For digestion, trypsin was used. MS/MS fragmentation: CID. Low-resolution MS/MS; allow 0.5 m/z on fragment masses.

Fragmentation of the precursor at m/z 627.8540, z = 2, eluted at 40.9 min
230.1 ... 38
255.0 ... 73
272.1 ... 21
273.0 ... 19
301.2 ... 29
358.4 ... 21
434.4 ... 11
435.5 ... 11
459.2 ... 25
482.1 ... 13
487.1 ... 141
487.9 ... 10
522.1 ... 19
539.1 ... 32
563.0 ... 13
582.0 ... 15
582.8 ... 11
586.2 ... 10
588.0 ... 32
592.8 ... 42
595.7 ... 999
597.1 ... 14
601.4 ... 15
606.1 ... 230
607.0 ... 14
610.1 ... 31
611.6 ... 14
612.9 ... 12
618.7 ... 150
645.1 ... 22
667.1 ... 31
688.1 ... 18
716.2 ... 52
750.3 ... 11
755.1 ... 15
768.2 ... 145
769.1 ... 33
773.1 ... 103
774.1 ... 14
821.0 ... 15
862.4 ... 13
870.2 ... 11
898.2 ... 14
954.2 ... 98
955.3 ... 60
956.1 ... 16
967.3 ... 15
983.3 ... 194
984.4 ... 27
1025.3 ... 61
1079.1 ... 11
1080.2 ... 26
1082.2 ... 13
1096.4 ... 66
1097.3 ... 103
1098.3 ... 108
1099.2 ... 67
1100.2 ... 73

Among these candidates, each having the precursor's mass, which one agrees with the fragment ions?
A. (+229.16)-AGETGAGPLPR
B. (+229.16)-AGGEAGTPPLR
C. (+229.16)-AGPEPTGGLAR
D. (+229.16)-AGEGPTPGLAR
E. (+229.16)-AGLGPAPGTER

Option A: (+229.16)-AGETGAGPLPR.

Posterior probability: 99%
Ions assigned:
| m/z | ion |
|---|---|
| 255.0 | y2-NH3 |
| 272.1 | y2 |
| 301.2 | b1 |
| 459.2 | a3 |
| 482.1 | y4 |
| 487.1 | b3 |
| 487.9 | b3 isotope |
| 539.1 | y5 |
| 588.0 | b4 |
| 610.1 | y6 |
| 618.7 | prec-H2O²⁺ |
| 645.1 | b5 |
| 667.1 | y7 |
| 716.2 | b6 |
| 768.2 | y8 |
| 769.1 | y8 isotope |
| 773.1 | b7 |
| 774.1 | b7 isotope |
| 954.2 | y10 |
| 983.3 | b9 |
| 984.4 | b9 isotope |
| 1080.2 | b10 |